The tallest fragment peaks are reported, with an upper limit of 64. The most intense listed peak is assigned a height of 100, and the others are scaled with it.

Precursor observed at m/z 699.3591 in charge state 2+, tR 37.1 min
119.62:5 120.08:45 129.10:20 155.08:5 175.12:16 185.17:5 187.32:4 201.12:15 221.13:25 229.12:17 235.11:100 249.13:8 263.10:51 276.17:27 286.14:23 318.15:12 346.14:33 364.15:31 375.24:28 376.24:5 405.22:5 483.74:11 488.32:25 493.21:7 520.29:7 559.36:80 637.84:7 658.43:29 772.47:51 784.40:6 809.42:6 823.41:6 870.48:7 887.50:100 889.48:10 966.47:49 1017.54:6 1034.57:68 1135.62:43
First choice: DFTFDNVALVTR [confident]
Modifications: none; Elemental formula: C63H96N16O20; Mass error: +3.6 ppm; Share of listed intensity explained: 80%; Bonds covered: 10 of 11; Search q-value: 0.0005
Fragment ions: 120.08 (imm(F)), 175.12 (y1), 201.12 (internal-VT), 221.13 (internal-FT-CO), 235.11 (a2), 249.13 (internal-FT), 263.10 (b2), 276.17 (y2), 346.14 (b3-H2O), 364.15 (b3), 375.24 (y3), 488.32 (y4), 493.21 (b4-H2O), 559.36 (y5), 658.43 (y6), 772.47 (y7), 870.48 (y8-NH3), 887.50 (y8), 1017.54 (y9-NH3), 1034.57 (y9), 1135.62 (y10)

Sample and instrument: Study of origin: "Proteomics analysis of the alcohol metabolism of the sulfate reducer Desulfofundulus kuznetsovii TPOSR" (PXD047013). This one is from Desulfofundulus sp. TPOSR. The sample: strain: TPOSR (DSM 110707); genome: GCF_011393055.1; material: cells; treatment: methanol (20 mM) as electron donor; time: mid-exponential phase. Protease for the digest: trypsin. Which instrument and fragmentation? Orbitrap Exploris 480 and HCD.